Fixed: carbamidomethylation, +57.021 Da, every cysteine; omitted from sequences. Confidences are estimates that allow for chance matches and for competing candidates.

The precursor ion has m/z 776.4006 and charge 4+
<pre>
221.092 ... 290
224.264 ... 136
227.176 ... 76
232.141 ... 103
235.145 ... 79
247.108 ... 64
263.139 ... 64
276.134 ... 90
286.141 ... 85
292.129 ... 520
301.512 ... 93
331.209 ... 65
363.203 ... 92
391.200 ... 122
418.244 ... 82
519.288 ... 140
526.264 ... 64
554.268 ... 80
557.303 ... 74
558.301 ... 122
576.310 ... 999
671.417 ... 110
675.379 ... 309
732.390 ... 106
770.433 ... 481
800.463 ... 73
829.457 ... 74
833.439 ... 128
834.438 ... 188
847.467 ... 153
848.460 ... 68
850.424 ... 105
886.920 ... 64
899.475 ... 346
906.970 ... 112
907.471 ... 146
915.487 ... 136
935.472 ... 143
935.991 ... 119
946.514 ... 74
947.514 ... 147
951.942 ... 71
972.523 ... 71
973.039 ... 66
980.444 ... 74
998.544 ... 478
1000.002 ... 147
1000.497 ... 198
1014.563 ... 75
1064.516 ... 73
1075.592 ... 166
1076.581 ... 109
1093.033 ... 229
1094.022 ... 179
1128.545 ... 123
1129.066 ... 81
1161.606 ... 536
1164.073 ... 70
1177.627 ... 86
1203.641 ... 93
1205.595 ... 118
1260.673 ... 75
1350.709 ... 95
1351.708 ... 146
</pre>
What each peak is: y3 = 331.21; y4 = 418.24; y5 = 519.29; y6 = 576.31; y7 = 675.38; y9 = 847.47; b2 = 227.18; b15++ = 850.42; b16++ = 906.97; b17++ = 935.47; b18++ = 1000.00; b19++ = 1064.52; b20++ = 1093.03; b21++ = 1128.55; b22++ = 1164.07; y6-H2O = 558.30; y9-H2O = 829.46; b23-H2O++ = 1205.60; b16++ isotope = 907.47; b18++ isotope = 1000.50
Shortlist:
1. LITGFLTEHRPDDGFLGEEGAATVGTSGVR: 90%
Molecular formula: C135H212N38O46
Calculated monoisotopic mass: 3101.5418 Da
Precursor mass error: +10.1 ppm
Explained intensity: 35%
Backbone bonds with an ion: 14 of 29
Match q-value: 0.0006
Precursor neutral mass: 3101.573 Da
Residues whose order the peaks leave open: T3-F15, G28-R30

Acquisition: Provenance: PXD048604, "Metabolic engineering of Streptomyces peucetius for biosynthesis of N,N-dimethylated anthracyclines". The sample is from Streptomyces peucetius subsp. caesius. Biomass lysed in SDS buffer, chloroform-methanol precipitation, RapiGest, DTT/iodoacetamide, trypsin digestion, StageTip C18 desalting; nanoLC (HSS T3 C18) on Q Exactive HF, positive DDA, MaxQuant LFQ. The protease used was trypsin. Instrument: Q Exactive HF (fragmentation by HCD).